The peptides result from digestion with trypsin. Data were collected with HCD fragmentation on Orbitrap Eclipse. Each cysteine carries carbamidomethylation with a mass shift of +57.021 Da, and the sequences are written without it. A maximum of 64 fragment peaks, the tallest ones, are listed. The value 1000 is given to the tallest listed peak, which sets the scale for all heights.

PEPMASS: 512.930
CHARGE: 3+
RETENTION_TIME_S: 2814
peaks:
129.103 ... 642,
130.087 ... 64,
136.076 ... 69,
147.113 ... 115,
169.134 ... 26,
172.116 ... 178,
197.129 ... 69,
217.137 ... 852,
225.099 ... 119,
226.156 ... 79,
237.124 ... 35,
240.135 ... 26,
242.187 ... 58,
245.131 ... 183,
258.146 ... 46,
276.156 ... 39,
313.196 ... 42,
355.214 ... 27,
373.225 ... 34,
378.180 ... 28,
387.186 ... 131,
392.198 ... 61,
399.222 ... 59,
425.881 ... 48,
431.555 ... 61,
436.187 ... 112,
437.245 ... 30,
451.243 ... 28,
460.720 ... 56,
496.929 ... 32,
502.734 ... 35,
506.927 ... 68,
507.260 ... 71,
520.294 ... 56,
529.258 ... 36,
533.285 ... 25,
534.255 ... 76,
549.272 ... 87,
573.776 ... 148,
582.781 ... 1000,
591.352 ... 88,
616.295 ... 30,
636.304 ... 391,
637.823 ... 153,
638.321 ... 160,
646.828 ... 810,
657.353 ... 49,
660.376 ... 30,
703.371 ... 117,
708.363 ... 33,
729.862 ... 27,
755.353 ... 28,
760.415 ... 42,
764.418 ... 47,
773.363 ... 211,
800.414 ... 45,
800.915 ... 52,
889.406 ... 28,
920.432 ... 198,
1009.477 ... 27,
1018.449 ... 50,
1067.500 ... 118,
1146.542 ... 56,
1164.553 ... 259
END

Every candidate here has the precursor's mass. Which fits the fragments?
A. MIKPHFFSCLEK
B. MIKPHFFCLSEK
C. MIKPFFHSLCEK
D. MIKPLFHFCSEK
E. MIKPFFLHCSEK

Answer: C
Matched b and y ions per candidate: 13 for A, 12 for B, 19 for C, 10 for D and 15 for E.

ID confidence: near certain, 99%
Ion assignments:
m/z 147.113: y1
m/z 276.156: y2
m/z 436.187: y3
m/z 549.272: y4
m/z 636.304: y5
m/z 773.363: y6
m/z 387.186: y6++
m/z 920.432: y7
m/z 460.720: y7++
m/z 1067.500: y8
m/z 534.255: y8++
m/z 1164.553: y9
m/z 582.781: y9++
m/z 646.828: y10++
m/z 431.555: y10+++
m/z 703.371: y11++
m/z 245.131: b2
m/z 373.225: b3
m/z 764.418: b6
m/z 451.243: b7++
m/z 129.103: y1-H2O
m/z 130.087: y1-NH3
m/z 258.146: y2-H2O
m/z 755.353: y6-H2O
m/z 378.180: y6-H2O++
m/z 1146.542: y9-H2O
m/z 573.776: y9-H2O++
m/z 637.823: y10-H2O++
m/z 638.321: y10-NH3++
m/z 355.214: b3-H2O
m/z 217.137: a2
m/z 506.927: precursor-H2O+++
m/z 225.099: HS internal
m/z 226.156: KP internal
m/z 242.187: IK internal
m/z 392.198: PFF internal
m/z 520.294: KPFF internal
m/z 529.258: PFFH internal
m/z 507.260: precursor-H2O+++ isotope